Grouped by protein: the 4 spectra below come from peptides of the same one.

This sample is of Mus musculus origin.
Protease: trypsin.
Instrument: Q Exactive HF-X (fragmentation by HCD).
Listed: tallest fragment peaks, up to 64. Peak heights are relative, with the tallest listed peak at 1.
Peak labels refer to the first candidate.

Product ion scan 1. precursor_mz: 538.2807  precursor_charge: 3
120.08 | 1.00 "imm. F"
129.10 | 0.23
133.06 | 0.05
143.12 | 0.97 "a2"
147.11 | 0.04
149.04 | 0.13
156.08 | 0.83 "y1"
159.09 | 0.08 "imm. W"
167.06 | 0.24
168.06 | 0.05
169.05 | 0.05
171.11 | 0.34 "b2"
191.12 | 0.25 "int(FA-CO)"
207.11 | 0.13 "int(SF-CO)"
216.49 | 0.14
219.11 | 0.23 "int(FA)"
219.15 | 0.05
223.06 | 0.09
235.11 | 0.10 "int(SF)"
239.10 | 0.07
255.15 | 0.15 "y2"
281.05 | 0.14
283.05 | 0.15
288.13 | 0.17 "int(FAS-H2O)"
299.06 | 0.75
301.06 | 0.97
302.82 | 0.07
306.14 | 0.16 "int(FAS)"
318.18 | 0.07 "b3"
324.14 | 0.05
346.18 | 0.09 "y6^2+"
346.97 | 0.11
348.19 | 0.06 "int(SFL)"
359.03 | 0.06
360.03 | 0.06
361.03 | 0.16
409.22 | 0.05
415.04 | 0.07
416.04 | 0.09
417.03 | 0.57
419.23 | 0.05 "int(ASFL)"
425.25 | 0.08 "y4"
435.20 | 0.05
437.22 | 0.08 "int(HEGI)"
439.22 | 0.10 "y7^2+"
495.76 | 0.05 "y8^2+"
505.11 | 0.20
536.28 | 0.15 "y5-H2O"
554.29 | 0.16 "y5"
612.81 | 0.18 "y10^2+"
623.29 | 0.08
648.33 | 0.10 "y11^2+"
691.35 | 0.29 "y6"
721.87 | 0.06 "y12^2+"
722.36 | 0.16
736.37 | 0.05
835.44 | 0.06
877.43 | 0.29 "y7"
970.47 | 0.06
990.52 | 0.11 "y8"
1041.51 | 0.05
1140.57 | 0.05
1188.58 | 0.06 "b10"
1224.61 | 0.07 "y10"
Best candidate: AVFASFLWHEGIVH
Est. probability: 99%
Runners-up: none in contention

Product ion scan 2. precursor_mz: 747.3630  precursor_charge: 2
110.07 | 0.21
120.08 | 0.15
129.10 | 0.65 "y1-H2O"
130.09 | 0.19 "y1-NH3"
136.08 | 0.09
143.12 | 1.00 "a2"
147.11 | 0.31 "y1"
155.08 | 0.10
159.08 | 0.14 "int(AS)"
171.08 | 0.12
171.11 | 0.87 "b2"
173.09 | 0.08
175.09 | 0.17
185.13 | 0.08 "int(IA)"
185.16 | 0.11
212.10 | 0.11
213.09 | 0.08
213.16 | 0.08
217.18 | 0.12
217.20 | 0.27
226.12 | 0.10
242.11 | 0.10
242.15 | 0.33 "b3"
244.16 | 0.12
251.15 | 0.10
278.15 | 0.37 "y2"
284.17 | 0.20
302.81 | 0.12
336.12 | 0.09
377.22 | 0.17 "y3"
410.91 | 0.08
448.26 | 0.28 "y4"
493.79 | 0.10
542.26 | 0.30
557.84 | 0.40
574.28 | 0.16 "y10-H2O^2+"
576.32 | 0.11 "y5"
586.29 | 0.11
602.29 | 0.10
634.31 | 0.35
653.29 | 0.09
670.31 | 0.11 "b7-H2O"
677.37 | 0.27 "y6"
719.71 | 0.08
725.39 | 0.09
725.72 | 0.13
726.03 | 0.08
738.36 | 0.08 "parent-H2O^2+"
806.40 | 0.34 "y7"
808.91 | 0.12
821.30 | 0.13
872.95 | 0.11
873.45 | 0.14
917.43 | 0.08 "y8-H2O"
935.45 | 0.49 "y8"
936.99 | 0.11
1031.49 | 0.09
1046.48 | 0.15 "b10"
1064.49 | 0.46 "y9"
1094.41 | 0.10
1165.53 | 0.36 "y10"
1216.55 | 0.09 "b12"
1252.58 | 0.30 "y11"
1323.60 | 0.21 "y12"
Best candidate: GIASTEEETQAVMK
Est. probability: 99%
Runners-up: none in contention

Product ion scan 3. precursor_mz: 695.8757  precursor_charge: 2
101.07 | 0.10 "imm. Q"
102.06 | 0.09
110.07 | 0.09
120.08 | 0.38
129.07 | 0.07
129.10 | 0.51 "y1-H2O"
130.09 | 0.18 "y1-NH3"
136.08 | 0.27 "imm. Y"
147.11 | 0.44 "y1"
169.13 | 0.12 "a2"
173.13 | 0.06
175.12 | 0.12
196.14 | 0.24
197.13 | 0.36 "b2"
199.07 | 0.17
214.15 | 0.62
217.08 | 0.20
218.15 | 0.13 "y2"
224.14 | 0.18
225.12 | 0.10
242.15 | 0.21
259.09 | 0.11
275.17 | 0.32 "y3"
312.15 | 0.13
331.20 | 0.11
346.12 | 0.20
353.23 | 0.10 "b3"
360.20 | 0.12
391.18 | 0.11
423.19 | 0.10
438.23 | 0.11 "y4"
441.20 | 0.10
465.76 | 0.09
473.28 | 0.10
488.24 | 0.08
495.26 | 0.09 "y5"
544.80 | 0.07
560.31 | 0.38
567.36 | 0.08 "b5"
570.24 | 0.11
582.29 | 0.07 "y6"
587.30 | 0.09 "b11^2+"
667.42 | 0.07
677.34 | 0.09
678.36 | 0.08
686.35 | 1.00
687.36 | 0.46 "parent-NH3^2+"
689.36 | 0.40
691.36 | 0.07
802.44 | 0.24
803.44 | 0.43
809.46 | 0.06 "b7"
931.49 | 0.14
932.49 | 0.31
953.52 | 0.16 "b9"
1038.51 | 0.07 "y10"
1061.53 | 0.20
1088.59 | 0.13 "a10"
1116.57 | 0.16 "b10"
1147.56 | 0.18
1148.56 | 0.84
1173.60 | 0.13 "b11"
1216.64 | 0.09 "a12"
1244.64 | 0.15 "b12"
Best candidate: PVRTIQNSGYGAK
Est. probability: 99%
Runners-up: none in contention

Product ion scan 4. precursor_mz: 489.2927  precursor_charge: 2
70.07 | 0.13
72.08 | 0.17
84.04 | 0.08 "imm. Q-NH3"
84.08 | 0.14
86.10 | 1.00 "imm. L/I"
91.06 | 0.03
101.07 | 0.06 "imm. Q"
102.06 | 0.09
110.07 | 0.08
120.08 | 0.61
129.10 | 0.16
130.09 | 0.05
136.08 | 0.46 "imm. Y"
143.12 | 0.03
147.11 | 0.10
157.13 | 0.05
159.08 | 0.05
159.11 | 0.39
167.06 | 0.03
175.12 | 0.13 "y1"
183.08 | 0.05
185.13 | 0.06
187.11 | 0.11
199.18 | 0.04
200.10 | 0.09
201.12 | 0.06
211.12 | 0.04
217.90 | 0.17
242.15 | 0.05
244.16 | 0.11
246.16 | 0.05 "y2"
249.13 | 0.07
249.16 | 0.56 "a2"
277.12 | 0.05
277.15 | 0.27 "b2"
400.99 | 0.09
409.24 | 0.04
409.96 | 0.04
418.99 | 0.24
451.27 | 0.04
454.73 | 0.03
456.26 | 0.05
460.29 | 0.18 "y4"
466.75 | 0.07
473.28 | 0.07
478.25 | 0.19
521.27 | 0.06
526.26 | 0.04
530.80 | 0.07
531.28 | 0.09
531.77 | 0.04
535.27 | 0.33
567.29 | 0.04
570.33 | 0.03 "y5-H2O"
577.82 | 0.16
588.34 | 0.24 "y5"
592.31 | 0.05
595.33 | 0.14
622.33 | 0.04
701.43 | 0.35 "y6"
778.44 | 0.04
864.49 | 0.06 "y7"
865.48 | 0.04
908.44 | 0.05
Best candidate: LYLQTLAR
Est. probability: 99%
Runners-up: none in contention

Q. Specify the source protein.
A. E3 ubiquitin-protein ligase MYCBP2 (Mycbp2, Q7TPH6).